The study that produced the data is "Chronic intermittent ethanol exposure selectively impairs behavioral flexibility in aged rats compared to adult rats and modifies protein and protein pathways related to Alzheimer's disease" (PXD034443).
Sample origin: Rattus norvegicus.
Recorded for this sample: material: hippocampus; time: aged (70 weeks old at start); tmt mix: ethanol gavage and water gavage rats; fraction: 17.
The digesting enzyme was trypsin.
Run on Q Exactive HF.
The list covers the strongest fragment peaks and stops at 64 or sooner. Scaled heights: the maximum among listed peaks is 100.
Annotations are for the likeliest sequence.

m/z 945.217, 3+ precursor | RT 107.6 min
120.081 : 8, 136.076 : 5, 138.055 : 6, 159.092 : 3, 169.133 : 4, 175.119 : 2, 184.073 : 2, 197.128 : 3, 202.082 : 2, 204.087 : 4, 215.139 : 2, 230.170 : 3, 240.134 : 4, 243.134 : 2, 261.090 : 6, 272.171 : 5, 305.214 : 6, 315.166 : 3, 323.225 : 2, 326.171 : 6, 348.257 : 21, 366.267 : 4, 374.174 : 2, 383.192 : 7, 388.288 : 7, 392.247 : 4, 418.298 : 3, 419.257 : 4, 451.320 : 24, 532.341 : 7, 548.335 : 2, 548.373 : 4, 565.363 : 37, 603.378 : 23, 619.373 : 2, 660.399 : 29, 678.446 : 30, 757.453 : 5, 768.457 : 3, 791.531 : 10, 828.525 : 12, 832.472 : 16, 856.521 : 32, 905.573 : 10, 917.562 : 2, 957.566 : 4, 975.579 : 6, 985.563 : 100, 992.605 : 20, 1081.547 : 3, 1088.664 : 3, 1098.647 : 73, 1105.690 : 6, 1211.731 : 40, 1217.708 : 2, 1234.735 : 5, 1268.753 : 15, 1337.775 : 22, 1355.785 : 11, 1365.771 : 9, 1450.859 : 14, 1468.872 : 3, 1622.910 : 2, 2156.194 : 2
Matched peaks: [(451.32, "y1"), (565.36, "y2"), (678.45, "y3"), (791.53, "y4"), (905.57, "y5"), (992.61, "y6"), (1105.69, "y7"), (1234.74, "y8"), (1365.77, "y9"), (1622.91, "y12"), (419.26, "b1"), (532.34, "b2"), (603.38, "b3"), (660.40, "b4"), (757.45, "b5"), (856.52, "b6"), (985.56, "b7"), (1098.65, "b8"), (1211.73, "b9"), (1268.75, "b10"), (1355.79, "b11"), (1468.87, "b12"), (2156.19, "b18"), (548.34, "y2-NH3"), (975.58, "y6-NH3"), (1088.66, "y7-NH3"), (1217.71, "y8-NH3"), (1337.78, "b11-H2O"), (1450.86, "b12-H2O"), (828.53, "a6"), (957.57, "a7"), (169.13, "internal-PV-CO"), (184.07, "internal-SN-H2O"), (197.13, "internal-PV"), (202.08, "internal-SN"), (215.14, "internal-EI-CO"), (243.13, "internal-EI"), (261.09, "internal-ME"), (315.17, "internal-ISN"), (326.17, "internal-PVE"), (374.17, "internal-IME"), (383.19, "internal-GPVE"), (305.21, "tag ion")]
Sequence: [TMTpro]-NLAGPVEIIGSIMEISNLLNK[TMTpro] [near certain]
Formula: C114[13C]14H219N27[15N]4O37S; Cleavages seen: 20 of 20; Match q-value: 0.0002; Organism: Rattus norvegicus; Measured neutral mass: 2832.629 Da